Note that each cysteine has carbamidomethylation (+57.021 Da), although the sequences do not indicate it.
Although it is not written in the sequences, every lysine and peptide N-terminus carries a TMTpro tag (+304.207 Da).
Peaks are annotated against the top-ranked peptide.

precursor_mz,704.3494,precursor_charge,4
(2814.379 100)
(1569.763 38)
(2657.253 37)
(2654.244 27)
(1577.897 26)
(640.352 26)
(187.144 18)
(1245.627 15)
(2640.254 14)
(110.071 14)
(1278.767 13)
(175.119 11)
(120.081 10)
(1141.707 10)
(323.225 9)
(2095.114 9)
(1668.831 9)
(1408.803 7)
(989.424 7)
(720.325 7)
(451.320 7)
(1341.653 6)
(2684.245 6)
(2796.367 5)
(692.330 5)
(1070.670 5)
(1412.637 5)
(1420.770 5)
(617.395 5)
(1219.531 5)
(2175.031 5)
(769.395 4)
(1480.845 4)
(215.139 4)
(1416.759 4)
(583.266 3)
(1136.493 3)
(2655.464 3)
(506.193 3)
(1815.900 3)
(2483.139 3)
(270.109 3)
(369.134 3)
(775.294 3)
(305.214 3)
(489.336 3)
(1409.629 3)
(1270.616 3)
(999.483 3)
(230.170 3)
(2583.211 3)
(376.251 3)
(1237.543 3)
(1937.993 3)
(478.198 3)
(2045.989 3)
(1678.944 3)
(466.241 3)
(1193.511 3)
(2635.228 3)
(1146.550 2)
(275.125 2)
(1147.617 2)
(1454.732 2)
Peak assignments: no assignments
Peptide call: unknown

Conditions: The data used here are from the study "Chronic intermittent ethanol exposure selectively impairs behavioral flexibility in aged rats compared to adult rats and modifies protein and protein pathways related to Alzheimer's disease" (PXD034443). Species: Rattus norvegicus. Sample conditions: material: hippocampus; time: aged (70 weeks old at start); tmt mix: ethanol gavage and water gavage rats; fraction: 19. Cleavage enzyme: trypsin. The mass spectrometer used for acquisition was Q Exactive HF.